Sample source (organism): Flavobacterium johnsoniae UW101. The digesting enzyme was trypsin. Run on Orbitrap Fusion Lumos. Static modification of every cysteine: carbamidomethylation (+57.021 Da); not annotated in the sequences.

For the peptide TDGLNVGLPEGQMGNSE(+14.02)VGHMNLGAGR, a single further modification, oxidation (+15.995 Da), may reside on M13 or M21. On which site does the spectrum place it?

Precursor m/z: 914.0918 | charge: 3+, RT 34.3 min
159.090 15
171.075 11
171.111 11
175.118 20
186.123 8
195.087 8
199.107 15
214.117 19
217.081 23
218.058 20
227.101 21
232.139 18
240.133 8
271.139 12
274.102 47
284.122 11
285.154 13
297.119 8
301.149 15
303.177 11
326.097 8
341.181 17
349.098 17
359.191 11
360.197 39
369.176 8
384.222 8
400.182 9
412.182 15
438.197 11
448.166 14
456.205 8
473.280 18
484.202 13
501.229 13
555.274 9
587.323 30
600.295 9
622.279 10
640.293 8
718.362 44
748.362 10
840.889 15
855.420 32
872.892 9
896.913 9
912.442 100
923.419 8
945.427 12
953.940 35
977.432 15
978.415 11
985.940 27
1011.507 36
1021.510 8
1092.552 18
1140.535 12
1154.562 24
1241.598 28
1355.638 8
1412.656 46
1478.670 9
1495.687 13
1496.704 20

Placement on M13 fits y7 at 718.362, y9 at 912.442 and y14 at 1412.656; placement on M21 does not. The position is M13, as in TDGLNVGLPEGQM(+15.99)GNSE(+14.02)VGHMNLGAGR.

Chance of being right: 90%
Annotated peaks:
171.111 int. GL
175.118 y1
186.123 int. NV-CO
195.087 int. GH
199.107 int. PE-CO
214.117 int. NV
217.081 b2
227.101 int. PE
232.139 y2
271.139 int. NVG
274.102 b3
284.122 int. PEG
285.154 int. GLN
303.177 y3
360.197 y4
369.176 b4-H2O
384.222 int. GLNV
400.182 int. DGLN
412.182 int. PEGQ
473.280 y5
484.202 b5-NH3
501.229 b5
587.323 y6
600.295 b6
640.293 b7-NH3
718.362 y7
840.889 y17-CH4SO++
855.420 y8
872.892 y17++
912.442 y9
953.940 y19-CH4SO++
977.432 y19-NH3++
985.940 y19++
1011.507 y10
1154.562 y11
1241.598 y12
1355.638 y13
1412.656 y14